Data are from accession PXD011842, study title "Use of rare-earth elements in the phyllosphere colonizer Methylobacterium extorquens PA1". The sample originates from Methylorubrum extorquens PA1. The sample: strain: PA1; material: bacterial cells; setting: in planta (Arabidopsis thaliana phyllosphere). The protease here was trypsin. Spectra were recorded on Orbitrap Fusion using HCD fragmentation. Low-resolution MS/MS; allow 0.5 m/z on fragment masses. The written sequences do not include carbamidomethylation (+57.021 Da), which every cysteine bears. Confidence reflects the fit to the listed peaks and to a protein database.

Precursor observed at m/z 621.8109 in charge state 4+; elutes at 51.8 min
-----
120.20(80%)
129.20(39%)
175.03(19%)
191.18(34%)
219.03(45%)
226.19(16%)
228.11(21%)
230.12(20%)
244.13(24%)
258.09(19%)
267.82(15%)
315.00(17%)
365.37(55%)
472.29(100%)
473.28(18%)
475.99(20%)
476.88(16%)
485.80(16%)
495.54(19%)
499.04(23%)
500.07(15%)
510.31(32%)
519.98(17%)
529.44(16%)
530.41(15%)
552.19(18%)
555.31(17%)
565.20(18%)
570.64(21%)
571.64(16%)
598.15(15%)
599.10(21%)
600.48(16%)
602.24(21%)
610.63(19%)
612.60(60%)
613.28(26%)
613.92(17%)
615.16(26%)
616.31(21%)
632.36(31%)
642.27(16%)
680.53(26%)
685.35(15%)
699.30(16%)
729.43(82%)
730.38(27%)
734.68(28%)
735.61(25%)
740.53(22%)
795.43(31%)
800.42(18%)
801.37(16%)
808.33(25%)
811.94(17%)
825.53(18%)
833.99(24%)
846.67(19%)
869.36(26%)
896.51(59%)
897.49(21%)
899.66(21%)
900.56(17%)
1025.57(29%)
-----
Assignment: EVKPEDNGFAAADKLVAPCPAER
Probability: 0.99
Competing matches: none close
Formula: C107H170N30O36S
Monoisotopic mass: 2483.2115 Da
Explained intensity: 33%
From protein: Phosphomethylpyrimidine synthase (thiC, A0AAX3WLL3)
Order not fixed by the main ion series: E1-G8, F9-A10, A11-L15, P20-E22
Fragment annotation: y4 472.29, y6 729.43, Imm-F 120.20, y6^2+ 365.37, b7-NH3 795.43, y5 632.36, y6 13C 730.38, b8 869.36, y15^2+ 808.33, y8 899.66, y1 175.03, y7 800.42, y4 13C 473.28, y13^2+ 699.30